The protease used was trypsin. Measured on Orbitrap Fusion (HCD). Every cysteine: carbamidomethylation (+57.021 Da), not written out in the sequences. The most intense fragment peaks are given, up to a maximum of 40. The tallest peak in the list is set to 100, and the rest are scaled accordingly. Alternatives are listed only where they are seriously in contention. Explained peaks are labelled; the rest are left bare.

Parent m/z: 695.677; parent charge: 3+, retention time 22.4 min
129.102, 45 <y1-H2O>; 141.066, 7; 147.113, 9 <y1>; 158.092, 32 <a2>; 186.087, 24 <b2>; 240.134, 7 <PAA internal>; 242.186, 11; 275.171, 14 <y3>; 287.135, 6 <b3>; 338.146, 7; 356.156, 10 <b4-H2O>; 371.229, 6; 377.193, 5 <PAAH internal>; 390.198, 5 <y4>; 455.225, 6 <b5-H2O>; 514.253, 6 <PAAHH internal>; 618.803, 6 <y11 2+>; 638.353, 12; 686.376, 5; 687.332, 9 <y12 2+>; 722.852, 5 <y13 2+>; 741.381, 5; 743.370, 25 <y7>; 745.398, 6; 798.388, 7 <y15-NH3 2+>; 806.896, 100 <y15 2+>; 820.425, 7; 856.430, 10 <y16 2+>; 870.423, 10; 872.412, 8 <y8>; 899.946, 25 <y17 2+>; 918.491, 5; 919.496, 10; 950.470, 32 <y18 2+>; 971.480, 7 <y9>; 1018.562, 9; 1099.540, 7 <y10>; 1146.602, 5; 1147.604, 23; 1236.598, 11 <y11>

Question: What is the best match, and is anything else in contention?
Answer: NATSVPAAHHQVEPQQDGAK
P(correct): 99%

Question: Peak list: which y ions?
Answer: y1, y3, y4, y7, y8, y9, y10, y11, y12, y13, y15, y16, y17 and y18.

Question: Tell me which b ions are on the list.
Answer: b2 and b3.

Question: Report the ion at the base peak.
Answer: You are looking at y15 2+ at m/z 806.896, which corresponds to the last 15 residues (PAAHHQVEPQQDGAK), charge 2+.

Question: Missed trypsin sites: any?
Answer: No missed sites.